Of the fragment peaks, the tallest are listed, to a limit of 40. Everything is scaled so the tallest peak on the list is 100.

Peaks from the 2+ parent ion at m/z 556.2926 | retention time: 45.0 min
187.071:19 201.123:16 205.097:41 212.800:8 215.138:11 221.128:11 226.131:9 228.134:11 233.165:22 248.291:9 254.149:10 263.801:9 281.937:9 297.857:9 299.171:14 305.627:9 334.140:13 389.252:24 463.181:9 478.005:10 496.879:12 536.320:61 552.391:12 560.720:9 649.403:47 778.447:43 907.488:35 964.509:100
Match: FGEELFTIR, confident
Elemental formula: C52H78N12O15 | Precursor mass error: -0.3 ppm | Matched intensity: 68% | Bond coverage: 6 of 8 | Protein match: DNA replication and repair protein RecF (recF, Q8KA81) | Location: 63-71 | Organism: Chlorobaculum tepidum | Neutral mass: 1110.571 Da | Residues the ladder does not order: T7-R9
Assigned peaks:
187.071,GE internal
205.097,b2
215.138,TI internal
334.140,b3
389.252,y3
463.181,b4
536.320,y4
649.403,y5
778.447,y6
907.488,y7
964.509,y8

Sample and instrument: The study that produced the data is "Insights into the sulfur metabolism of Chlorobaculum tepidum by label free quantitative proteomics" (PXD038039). The analysed material came from Chlorobaculum tepidum TLS. Sample details: material: extracellular sulfur globules; time: 40 hours post incubation. The protein sample was treated with trypsin for digestion. Fragmentation method: HCD.